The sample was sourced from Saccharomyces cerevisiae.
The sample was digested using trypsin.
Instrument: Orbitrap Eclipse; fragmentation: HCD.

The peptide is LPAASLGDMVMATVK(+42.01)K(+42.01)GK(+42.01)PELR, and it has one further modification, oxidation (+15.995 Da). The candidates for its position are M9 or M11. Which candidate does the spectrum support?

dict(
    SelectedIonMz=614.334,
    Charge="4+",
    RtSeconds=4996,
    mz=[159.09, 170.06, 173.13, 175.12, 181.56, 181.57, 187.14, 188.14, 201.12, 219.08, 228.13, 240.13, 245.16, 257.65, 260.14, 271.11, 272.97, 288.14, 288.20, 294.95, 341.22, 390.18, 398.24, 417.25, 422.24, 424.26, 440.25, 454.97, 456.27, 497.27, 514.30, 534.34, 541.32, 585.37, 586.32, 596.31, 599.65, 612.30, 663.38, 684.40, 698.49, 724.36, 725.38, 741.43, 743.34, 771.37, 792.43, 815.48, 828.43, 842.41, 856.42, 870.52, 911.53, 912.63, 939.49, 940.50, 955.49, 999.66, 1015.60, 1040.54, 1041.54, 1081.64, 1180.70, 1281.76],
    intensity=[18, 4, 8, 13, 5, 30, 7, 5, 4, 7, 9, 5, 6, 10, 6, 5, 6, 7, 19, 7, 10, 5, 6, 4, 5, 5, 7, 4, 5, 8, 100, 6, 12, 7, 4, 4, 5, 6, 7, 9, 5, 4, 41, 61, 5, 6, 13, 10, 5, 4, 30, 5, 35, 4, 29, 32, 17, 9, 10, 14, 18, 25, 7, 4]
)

Localization to M11 is in line with b9 at 856.42 and b10 at 955.49; localization to M9 is not. The modification resides on M11; written in full, LPAASLGDMVM(+15.99)ATVK(+42.01)K(+42.01)GK(+42.01)PELR.

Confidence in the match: very likely
Ion assignments:
y1	175.12
y2	288.20
y3	417.25
y4	514.30
y4²⁺	257.65
y5	684.40
y6	741.43
y7	911.53
y7²⁺	456.27
y8	1081.64
y8²⁺	541.32
y9	1180.70
y10	1281.76
b5	440.25
b8	725.38
b9	856.42
b10	955.49
y4-NH3	497.27
b5-H2O	422.24
a9	828.43
int SL-CO	173.13
int SL	201.12
int M(+15.99)A	219.08
int K(+42.01)G	228.13
int PAA	240.13
int K(+42.01)K(+42.01)	341.22
int K(+42.01)K(+42.01)G	398.24